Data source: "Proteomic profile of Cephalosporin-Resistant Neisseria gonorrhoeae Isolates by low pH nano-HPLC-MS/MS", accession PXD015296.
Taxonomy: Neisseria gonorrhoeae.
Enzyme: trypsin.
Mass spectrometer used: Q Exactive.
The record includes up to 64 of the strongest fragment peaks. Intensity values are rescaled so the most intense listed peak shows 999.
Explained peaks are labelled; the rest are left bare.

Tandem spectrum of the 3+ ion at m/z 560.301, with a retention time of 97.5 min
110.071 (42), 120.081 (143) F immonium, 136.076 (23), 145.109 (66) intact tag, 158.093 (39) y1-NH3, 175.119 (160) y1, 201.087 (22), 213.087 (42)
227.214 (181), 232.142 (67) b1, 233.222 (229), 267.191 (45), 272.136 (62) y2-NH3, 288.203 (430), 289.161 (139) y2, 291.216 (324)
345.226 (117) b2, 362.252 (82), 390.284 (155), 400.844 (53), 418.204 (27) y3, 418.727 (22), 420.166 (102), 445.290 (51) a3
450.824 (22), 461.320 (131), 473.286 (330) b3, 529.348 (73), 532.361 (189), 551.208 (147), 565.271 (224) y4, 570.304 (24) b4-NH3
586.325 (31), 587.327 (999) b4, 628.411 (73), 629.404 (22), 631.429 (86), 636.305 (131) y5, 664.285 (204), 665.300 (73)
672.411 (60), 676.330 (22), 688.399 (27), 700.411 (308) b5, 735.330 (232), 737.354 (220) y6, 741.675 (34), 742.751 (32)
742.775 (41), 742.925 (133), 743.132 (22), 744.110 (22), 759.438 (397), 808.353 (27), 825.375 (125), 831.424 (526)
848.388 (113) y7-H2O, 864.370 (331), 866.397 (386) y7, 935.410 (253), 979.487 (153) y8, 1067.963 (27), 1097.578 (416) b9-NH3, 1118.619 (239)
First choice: (+144.10)-SLQNIIETAFENR, 99%
PTMs: an iTRAQ 4-plex tag on the N-terminus
Calculated monoisotopic mass: 1677.8808 Da
Bond coverage: 12 of 12
Species: Neisseria gonorrhoeae
Observed mass: 1677.881 Da